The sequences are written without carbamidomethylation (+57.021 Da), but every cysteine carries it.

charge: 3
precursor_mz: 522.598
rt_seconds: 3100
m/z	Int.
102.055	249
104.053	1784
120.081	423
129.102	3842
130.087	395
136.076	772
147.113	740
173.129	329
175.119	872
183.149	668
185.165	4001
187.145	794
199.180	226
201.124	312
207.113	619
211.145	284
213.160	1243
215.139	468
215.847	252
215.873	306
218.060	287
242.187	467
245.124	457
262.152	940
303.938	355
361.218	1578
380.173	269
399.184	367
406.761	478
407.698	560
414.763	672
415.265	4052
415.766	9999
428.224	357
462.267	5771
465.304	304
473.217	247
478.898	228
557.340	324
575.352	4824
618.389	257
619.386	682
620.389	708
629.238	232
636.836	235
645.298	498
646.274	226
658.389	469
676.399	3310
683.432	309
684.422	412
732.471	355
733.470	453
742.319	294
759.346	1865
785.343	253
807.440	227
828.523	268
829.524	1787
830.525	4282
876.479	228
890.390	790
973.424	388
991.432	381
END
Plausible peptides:
1) IKGCADNMTLTVSR: firm
Modified residues: only the fixed ones
Formula: C63H112N20O22S2
Theoretical neutral mass: 1564.7701 Da
Share of listed intensity explained: 36%
Backbone bonds with an ion: 9 of 13
Residues whose order the peaks leave open: I1-K2, G3-D6
Labelled peaks:
* 175.12 = y1
* 262.15 = y2
* 361.22 = y3
* 462.27 = y4
* 575.35 = y5
* 676.40 = y6
* 807.44 = y7
* 242.19 = b2
* 645.30 = b6
* 759.35 = b7
* 380.17 = b7^2
* 890.39 = b8
* 991.43 = b9
* 245.12 = y2-NH3
* 557.34 = y5-H2O
* 658.39 = y6-H2O
* 742.32 = b7-NH3
* 973.42 = b9-H2O
* 104.05 = Imm-M

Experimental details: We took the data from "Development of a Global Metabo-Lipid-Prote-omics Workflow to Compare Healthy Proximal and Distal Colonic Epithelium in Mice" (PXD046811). In terms of species, the sample is from Mus musculus. Experimental condition: genotype: wild type; health: healthy. The digest was prepared with trypsin. Setup: Q Exactive HF-X, HCD.